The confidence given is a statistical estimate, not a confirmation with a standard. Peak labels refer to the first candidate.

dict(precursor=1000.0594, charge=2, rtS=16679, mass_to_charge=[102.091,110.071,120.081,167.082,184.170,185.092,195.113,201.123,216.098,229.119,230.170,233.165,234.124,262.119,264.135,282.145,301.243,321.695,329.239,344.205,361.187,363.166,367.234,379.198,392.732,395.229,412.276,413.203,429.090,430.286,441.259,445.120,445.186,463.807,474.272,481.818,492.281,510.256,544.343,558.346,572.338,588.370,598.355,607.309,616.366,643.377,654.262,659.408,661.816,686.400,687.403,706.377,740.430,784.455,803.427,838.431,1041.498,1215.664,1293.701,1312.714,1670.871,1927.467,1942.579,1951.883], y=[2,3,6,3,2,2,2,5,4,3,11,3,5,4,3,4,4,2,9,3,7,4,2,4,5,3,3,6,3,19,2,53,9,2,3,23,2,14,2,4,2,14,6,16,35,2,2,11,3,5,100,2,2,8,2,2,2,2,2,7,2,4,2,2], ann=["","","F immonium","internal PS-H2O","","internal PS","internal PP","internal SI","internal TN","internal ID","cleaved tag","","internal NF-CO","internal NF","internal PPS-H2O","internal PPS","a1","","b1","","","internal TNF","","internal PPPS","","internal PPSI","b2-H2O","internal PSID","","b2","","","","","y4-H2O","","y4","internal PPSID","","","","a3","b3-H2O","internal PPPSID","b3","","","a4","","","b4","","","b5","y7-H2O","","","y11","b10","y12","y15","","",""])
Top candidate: [TMT6plex]-VTWAPPPSIDLTNFLV
Probability correct: 0.90
PTMs: a TMT 6/10/11-plex tag on the N-terminus; Molecular formula: C93[13C]4H148N19[15N]O25; Intensity explained: 68%; Protein: Fibronectin (FN1, P02751); Residues: 1376-1391; Specificity: one end was not made by the enzyme

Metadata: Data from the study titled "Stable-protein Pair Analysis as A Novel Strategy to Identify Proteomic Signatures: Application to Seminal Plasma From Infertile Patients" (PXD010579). Sample: Homo sapiens. Recorded for this sample: material: seminal plasma. The enzyme used for digestion was trypsin. The measurements used LTQ Orbitrap Velos as the mass spectrometer and HCD for fragmentation.